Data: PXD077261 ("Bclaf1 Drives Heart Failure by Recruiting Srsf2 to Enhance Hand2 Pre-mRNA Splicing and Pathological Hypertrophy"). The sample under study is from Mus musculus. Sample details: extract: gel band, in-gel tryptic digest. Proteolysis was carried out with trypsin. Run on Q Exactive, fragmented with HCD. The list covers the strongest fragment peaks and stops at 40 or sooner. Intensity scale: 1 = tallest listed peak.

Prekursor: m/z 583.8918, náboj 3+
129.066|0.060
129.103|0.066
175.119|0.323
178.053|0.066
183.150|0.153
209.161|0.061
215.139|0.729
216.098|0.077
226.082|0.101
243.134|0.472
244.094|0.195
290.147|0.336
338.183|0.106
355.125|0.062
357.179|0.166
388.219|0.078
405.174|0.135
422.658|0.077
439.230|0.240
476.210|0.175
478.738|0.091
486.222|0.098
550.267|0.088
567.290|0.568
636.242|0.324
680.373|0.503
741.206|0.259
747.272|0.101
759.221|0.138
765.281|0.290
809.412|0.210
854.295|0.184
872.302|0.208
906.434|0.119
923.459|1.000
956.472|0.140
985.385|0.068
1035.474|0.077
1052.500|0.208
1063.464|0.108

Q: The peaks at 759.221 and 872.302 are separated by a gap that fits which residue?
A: They sit 113.081 apart, and that matches leucine or isoleucine (L/I) (residue mass 113.084).

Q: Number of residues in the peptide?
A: 14 residues in total.

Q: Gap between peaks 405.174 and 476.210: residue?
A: Difference 71.036, in line with alanine (A) (residue mass 71.037).

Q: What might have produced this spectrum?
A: EC[Carbamidomethyl]C[Carbamidomethyl]HGDLLEC[Carbamidomethyl]ADDR 99%

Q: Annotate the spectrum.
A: 175.119 y1; 290.147 y2; 405.174 y3; 476.210 y4; 636.242 y5; 741.206 b6-H2O; 747.272 y6-H2O; 759.221 b6; 765.281 y6; 854.295 b7-H2O; 872.302 b7; 985.385 b8

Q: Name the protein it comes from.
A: Albumin (Alb, P07724), residues 268 to 281; number of other genes with the same peptide: 2.

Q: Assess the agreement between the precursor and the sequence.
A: Taking 583.8924 as the calculated m/z, the error equals -1.0 ppm.

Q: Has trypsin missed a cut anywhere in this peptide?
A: Count: 0.

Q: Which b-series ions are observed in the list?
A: b6, b7 and b8.